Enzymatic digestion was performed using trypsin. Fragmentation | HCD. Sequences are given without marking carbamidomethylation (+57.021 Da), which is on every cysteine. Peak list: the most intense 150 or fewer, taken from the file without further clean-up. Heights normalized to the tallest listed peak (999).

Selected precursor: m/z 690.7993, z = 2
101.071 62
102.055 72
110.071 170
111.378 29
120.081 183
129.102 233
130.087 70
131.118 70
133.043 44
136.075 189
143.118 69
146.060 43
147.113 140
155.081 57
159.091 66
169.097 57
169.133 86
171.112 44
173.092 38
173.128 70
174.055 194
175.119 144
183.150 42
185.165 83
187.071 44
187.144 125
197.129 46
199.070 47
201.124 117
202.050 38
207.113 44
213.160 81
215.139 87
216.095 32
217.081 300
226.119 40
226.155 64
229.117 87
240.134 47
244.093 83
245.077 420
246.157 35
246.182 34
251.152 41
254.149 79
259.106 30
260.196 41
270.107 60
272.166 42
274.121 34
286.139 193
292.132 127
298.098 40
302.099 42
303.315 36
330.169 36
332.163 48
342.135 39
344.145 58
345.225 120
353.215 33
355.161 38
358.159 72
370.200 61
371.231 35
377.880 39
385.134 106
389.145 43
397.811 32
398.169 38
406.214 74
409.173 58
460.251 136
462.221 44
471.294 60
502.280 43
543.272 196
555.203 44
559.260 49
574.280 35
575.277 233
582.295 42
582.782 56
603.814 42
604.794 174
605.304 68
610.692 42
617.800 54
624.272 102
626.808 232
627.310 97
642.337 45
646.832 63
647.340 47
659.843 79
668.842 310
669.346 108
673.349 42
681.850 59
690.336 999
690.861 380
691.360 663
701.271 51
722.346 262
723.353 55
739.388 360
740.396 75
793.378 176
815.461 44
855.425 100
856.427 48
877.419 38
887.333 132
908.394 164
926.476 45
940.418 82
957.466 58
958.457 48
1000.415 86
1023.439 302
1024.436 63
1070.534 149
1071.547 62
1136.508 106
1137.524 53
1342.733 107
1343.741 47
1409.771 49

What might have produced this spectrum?
DELDDAFN[Deamidated]DVAR (confidence 99%)

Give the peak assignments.
imm(E) = 102.055 | imm(F) = 120.081 | y1 = 175.119 | a2 = 217.081 | b2 = 245.077 | y2 = 246.157 | internal DVA = 286.139 | internal DDA = 302.099 | a3 = 330.169 | internal LDD = 344.145 | y3 = 345.225 | b3 = 358.159 | y4 = 460.251 | y5 = 575.277 | y11-H2O^2 = 624.272 | y6 = 722.346 | y6 iso1 = 723.353 | y7 = 793.378 | y9 = 1023.439 | y9 iso1 = 1024.436 | y10 = 1136.508

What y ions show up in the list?
y1, y2, y3, y4, y5, y6, y7, y9 and y10.

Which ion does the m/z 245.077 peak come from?
The peak at m/z 245.077 comes from b2, that is, the first 2 residues (DE), charge 1+.